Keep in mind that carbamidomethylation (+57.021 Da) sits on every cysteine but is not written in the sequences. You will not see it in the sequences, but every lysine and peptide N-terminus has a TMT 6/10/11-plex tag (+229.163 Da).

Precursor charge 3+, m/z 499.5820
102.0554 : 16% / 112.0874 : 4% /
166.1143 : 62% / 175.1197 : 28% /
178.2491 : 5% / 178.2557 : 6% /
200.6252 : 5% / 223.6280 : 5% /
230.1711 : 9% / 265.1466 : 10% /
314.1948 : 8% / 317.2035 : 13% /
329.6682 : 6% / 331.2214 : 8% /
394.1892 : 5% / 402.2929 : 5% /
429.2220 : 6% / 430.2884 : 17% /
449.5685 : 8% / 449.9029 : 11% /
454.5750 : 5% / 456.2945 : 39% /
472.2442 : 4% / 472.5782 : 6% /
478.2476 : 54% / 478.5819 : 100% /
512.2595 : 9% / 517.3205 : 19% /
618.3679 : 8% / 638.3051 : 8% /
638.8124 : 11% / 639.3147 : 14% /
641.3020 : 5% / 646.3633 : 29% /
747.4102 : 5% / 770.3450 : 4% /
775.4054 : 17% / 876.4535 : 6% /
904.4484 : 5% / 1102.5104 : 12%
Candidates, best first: {"SLSEEEM[Oxidation]DRR": 0.99}
Mass error: +6.8 ppm; Bonds covered: 9 of 9; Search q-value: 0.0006; From protein: Quinolinate synthase (nadA, B8FY93); Organism: Desulfitobacterium hafniense; Cleavage: one end was not made by the enzyme
Peak annotations:
102.0554 : 16% (imm E) / 112.0874 : 4% (imm R-NH3) /
166.1143 : 62% (y2++) / 175.1197 : 28% (y1) /
178.2491 : 5% (n/a) / 178.2557 : 6% (n/a) /
200.6252 : 5% (n/a) / 223.6280 : 5% (y3++) /
230.1711 : 9% (cleaved tag) / 265.1466 : 10% (n/a) /
314.1948 : 8% (y2-NH3) / 317.2035 : 13% (b1) /
329.6682 : 6% (n/a) / 331.2214 : 8% (y2) /
394.1892 : 5% (n/a) / 402.2929 : 5% (a2) /
429.2220 : 6% (y3-NH3) / 430.2884 : 17% (b2) /
449.5685 : 8% (n/a) / 449.9029 : 11% (n/a) /
454.5750 : 5% (n/a) / 456.2945 : 39% (n/a) /
472.2442 : 4% (n/a) / 472.5782 : 6% (n/a) /
478.2476 : 54% (prec-CH4SO+++) / 478.5819 : 100% (n/a) /
512.2595 : 9% (n/a) / 517.3205 : 19% (b3) /
618.3679 : 8% (a4) / 638.3051 : 8% (n/a) /
638.8124 : 11% (n/a) / 639.3147 : 14% (n/a) /
641.3020 : 5% (n/a) / 646.3633 : 29% (b4) /
747.4102 : 5% (a5) / 770.3450 : 4% (n/a) /
775.4054 : 17% (b5) / 876.4535 : 6% (a6) /
904.4484 : 5% (b6) / 1102.5104 : 12% (b8-CH4SO)

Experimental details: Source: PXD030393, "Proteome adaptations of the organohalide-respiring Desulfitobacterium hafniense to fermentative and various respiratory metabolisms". The sample was sourced from Desulfitobacterium hafniense DCB-2. Experimental condition: strain: DCB-2; material: cells; extract: OFF-Gel peptide fraction; fraction: 02. Proteins were digested with trypsin. The fragmentation method was HCD, and the measurements were made on Orbitrap Fusion Lumos.